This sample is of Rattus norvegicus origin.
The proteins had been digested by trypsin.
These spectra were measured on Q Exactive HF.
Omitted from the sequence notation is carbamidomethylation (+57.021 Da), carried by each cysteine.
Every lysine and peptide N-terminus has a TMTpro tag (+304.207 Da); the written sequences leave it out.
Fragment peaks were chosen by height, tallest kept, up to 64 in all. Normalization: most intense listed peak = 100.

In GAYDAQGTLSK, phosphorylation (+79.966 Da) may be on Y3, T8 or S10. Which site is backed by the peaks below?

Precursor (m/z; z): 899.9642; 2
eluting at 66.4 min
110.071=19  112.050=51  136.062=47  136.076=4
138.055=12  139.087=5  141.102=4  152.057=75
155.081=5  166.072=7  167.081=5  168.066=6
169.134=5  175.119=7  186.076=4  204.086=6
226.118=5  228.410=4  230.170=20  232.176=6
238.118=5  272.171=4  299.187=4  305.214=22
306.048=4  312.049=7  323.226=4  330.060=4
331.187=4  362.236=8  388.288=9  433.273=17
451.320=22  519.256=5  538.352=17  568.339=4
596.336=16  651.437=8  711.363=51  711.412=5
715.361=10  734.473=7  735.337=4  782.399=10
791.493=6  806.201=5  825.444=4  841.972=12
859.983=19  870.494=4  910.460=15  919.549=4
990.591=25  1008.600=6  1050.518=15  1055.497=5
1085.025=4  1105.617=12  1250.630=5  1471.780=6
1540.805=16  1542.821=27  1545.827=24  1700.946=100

The peptide is GAYDAQGT(ph)LSK; the site is T8. Judged by y2 at 538.352 and y3 at 651.437, the fit is to T8 and not to S10. Ion evidence (b3 at 596.336, b4 at 711.363 and b6 at 910.460) fits T8, not Y3.

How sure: firm, 99%
Explained peaks: 136.076 immonium Y; 305.214 whole tag; 362.236 b1; 433.273 b2; 451.320 y1; 538.352 y2; 568.339 a3; 596.336 b3; 651.437 y3; 711.363 b4; 734.473 y4-H3PO4; 782.399 b5; 791.493 y5-H3PO4; 910.460 b6; 919.549 y6-H3PO4; 990.591 y7-H3PO4; 1050.518 b8-H3PO4; 1105.617 y8-H3PO4; 1250.630 b10-H3PO4